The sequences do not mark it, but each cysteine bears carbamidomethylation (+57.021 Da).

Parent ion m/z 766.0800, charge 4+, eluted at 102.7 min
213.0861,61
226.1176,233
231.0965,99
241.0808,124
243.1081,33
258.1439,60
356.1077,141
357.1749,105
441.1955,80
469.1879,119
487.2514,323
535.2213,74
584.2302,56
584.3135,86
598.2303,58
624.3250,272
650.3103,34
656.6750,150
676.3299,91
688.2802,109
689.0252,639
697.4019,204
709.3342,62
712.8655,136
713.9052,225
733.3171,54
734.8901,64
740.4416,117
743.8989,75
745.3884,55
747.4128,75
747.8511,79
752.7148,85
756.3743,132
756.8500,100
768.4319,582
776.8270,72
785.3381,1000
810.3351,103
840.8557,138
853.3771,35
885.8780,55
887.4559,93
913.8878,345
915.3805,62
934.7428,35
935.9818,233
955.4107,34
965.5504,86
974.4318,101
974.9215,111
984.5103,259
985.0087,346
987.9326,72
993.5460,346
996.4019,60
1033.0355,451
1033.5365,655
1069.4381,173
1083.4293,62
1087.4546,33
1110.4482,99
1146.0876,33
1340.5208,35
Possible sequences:
- EEDLEDKNNFGAEPPHQNGECYPNEK with an M+1 precursor - 90%
Molecular formula: C128H186N36O50S | Theoretical neutral mass: 3059.2839 Da | Cleavages seen: 10 of 25 | Source protein: Heat shock protein 105 kDa (HSPH1, Q92598) | Position in protein: 825-850 | Order not fixed by the main ion series: D3-N9, G11-E13, H16-Q17, G19-E20, P23-K26
Fragment matches: a2 = 231.0965, b2-H2O = 241.0808, y2-H2O = 258.1439, b3-H2O = 356.1077, b4-H2O = 469.1879, y4 = 487.2514, b9-H2O²⁺ = 535.2213, b5-H2O = 598.2303, y5 = 650.3103, y11²⁺ = 688.2802, y13-NH3²⁺ = 776.8270, y13²⁺ = 785.3381, y6 = 810.3351, y14-H2O²⁺ = 840.8557, y16²⁺ = 913.8878, y24³⁺ = 934.7428, b8-H2O = 955.4107, y8 = 996.4019, b9-H2O = 1069.4381, b9 = 1087.4546, y9 = 1110.4482

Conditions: The biological material was derived from Homo sapiens. The sample: material: glioblastoma cell line cells. Frag. method: HCD.